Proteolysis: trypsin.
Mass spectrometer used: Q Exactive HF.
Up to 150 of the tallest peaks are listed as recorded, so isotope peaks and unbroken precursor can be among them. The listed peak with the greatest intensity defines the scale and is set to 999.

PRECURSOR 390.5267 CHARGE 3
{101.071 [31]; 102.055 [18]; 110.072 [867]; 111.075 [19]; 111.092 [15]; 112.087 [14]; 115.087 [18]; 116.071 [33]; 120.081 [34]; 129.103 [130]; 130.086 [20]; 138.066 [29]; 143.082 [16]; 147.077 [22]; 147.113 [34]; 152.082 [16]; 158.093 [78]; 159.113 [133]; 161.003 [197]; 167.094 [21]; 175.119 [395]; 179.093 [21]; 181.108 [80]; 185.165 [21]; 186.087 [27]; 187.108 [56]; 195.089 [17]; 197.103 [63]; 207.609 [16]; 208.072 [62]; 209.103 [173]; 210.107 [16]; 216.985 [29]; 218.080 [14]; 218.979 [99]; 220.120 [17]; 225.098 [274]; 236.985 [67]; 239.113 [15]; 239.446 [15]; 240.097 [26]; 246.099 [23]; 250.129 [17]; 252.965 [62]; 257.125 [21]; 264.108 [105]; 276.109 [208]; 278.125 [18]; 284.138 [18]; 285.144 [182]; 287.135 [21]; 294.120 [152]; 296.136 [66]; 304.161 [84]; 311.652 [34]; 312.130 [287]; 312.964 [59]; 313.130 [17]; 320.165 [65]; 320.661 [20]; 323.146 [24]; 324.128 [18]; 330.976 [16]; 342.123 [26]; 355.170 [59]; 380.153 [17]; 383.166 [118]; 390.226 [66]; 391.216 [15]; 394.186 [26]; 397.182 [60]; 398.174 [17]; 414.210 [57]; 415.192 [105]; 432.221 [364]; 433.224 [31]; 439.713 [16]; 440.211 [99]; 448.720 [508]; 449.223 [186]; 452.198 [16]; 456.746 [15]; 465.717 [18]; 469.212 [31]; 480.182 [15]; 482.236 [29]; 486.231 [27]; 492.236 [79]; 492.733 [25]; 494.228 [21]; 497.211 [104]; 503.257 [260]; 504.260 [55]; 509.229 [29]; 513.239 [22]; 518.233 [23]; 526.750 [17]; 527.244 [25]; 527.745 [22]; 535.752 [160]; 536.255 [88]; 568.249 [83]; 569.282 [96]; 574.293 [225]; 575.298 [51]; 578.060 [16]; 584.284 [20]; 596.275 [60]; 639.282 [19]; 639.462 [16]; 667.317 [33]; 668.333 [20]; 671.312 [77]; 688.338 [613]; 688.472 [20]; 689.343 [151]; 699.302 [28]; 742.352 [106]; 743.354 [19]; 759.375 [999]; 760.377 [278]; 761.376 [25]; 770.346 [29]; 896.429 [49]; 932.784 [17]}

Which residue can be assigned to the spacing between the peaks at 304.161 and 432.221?
Gap of 128.060 observed, consistent with residue mass 128.059 for glutamine (Q).

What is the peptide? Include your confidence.
VSSHANAAQER (confidence 0.99)

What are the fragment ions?
101.071 (imm. Q) | 102.055 (imm. E) | 110.072 (imm. H) | 111.075 (imm. H isotope) | 112.087 (imm. R-NH3) | 115.087 (internal AA-CO) | 143.082 (internal AA) | 158.093 (y1-NH3) | 159.113 (a2) | 175.119 (y1) | 181.108 (internal HA-CO) | 186.087 (internal AN) | 187.108 (b2) | 197.103 (internal SH-CO) | 207.609 (y3-H2O(2+)) | 209.103 (internal HA) | 210.107 (internal HA isotope) | 225.098 (internal SH) | 257.125 (internal ANA) | 278.125 (internal SHA-H2O) | 287.135 (y2-NH3) | 294.120 (internal SSH-H2O) | 296.136 (internal SHA) | 304.161 (y2) | 312.130 (internal SSH) | 313.130 (internal SSH isotope) | 323.146 (internal HAN) | 383.166 (internal SSHA) | 394.186 (internal HANA) | 414.210 (y3-H2O) | 415.192 (y3-NH3) | 432.221 (y3) | 433.224 (y3 isotope) | 439.713 (y8-H2O(2+)) | 440.211 (y8-NH3(2+)) | 448.720 (y8(2+)) | 449.223 (y8(2+) isotope) | 482.236 (b5) | 486.231 (y4-NH3) | 492.236 (y9(2+)) | 492.733 (y9(2+) isotope) | 503.257 (y4) | 504.260 (y4 isotope) | 526.750 (y10-H2O(2+)) | 527.244 (y10-NH3(2+)) | 527.745 (y10-NH3(2+) isotope) | 535.752 (y10(2+)) | 536.255 (y10(2+) isotope) | 574.293 (y5) | 575.298 (y5 isotope) | 596.275 (b6) | 667.317 (b7) | 671.312 (y6-NH3) | 688.338 (y6) | 689.343 (y6 isotope) | 742.352 (y7-NH3) | 743.354 (y7-NH3 isotope) | 759.375 (y7) | 760.377 (y7 isotope) | 761.376 (y7 2nd isotope) | 896.429 (y8)

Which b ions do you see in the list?
b2, b5, b6 and b7.

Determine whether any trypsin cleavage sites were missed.
Missed cleavages: none.

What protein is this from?
Caveolae-associated protein 3 (CAVIN3, Q969G5), residues 88 to 98.

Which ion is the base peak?
m/z 759.375 is y7: the last 7 residues (ANAAQER), charge 1+.